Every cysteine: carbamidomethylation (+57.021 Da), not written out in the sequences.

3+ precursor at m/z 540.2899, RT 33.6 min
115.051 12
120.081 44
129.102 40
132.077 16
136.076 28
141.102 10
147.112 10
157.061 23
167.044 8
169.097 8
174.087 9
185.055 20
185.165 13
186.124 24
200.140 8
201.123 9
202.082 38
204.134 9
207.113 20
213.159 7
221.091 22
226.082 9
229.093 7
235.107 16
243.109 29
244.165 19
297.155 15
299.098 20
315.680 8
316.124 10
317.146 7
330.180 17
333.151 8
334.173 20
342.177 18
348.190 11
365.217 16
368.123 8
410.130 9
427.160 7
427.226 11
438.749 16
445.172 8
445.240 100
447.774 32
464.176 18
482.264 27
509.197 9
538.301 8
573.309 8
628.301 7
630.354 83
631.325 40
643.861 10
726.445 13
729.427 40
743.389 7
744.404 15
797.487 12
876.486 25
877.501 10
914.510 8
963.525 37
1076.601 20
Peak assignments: 147.112 -> y1 +K, 204.134 -> y2 +G, 348.190 -> y4 +GS, 445.240 -> y5 +P, 630.354 -> y7 +GK, 315.680 -> y7++, 729.427 -> y8 +V, 365.217 -> y8++, 876.486 -> y9 +F, 438.749 -> y9++, 963.525 -> y10 +S, 482.264 -> y10++, 1076.601 -> y11 +L, 202.082 -> b2 +SN, 316.124 -> b3 +N, 129.102 -> y1-H2O, 186.124 -> y2-H2O, 330.180 -> y4-H2O, 427.226 -> y5-H2O, 643.861 -> y13-NH3++, 185.055 -> b2-NH3, 299.098 -> b3-NH3, 427.160 -> b4-NH3, 174.087 -> a2, 185.165 -> VL-CO internal, 201.123 -> LS internal, 207.113 -> SF-CO internal, 213.159 -> VL internal, 229.093 -> NN internal, 235.107 -> SF internal, 243.109 -> NQ internal, 334.173 -> SFV internal, 342.177 -> NQV internal, 120.081 -> imm F
Best candidate: SNNQVLSFVGKPGSGK (prob. 99%)
Elemental formula: C70H115N21O23 | Share of listed intensity explained: 66% | Cleavages seen: 11 of 15 | Protein: Nephrocystin 3-like N-terminal domain-containing protein (ASPBRDRAFT_211648, A0A1L9U3L0) | Protein's organism: Aspergillus brasiliensis

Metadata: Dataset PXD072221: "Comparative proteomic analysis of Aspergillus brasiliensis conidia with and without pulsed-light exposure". Biological source: Aspergillus brasiliensis CBS 101740. Protease used: trypsin. Analysis was carried out on Q Exactive HF.